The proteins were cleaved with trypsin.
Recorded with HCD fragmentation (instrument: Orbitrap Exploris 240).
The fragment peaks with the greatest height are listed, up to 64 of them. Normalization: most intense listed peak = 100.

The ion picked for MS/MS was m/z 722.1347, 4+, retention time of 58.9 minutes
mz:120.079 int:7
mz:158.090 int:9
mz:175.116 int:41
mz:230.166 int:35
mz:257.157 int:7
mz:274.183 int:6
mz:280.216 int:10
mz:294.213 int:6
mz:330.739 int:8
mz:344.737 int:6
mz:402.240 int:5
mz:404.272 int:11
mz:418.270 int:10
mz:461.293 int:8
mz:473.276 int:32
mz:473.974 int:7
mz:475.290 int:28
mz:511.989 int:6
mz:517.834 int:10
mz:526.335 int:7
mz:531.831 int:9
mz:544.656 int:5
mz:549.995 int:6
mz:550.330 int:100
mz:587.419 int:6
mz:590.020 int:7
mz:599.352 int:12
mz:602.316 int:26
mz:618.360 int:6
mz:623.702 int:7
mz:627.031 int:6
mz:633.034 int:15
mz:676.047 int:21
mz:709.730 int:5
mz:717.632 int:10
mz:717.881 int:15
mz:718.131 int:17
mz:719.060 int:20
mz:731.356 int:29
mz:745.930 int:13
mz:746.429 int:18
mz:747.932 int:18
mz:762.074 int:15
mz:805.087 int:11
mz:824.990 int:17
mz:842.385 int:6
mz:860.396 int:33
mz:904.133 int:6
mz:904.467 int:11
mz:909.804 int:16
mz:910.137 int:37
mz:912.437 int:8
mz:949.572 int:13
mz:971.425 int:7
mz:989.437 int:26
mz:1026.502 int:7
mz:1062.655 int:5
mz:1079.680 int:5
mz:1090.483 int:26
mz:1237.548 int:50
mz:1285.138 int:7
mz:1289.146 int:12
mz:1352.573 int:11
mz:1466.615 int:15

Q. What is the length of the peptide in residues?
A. Residue count: 18.

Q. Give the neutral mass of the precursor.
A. It comes to 2884.510 Da, via (m/z − 1.00728) × 4.

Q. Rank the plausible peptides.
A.
  [TMT6plex]-K[TMT6plex]TFNIK[TMT6plex]NDFTEEEEAQVR: high

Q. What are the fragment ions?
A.
175.116 y1 +R
274.183 y2 +V
402.240 y3 +Q
473.276 y4 +A
602.316 y5 +E
731.356 y6 +E
860.396 y7 +E
989.437 y8 +E
1090.483 y9 +T
1237.548 y10 +F
1352.573 y11 +D
1466.615 y12 +N
912.437 y13 2+ +K[TMT6plex]
587.419 b1 +[TMT6plex]-K[TMT6plex]
294.213 b1 2+
344.737 b2 2+ +T
418.270 b3 2+ +F
949.572 b4 +N
475.290 b4 2+
1062.655 b5 +I
531.831 b5 2+
473.974 b6 3+ +K[TMT6plex]
511.989 b7 3+ +N
824.990 b8 2+ +D
550.330 b8 3+
599.352 b9 3+ +F
633.034 b10 3+ +T
676.047 b11 3+ +E
719.060 b12 3+ +E
762.074 b13 3+ +E
805.087 b14 3+ +E
904.467 b17 3+ +AQV
158.090 y1-NH3
257.157 y2-NH3
842.385 y7-H2O
971.425 y8-H2O
717.632 p-H2O 4+
717.881 p-NH3 4+
120.079 imm(F)
230.166 intact tag
718.131 p-NH3 4+ 13C

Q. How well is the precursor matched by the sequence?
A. Computed m/z 722.1458, giving -15.3 ppm error.

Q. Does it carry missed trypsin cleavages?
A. 2: after K1 and K6.

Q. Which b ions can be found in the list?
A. b1, b2, b3, b4, b5, b6, b7, b8, b9, b10, b11, b12, b13, b14 and b17.

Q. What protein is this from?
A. S-phase kinase-associated protein 1 (Skp1, Q9WTX5), residues 137 to 154.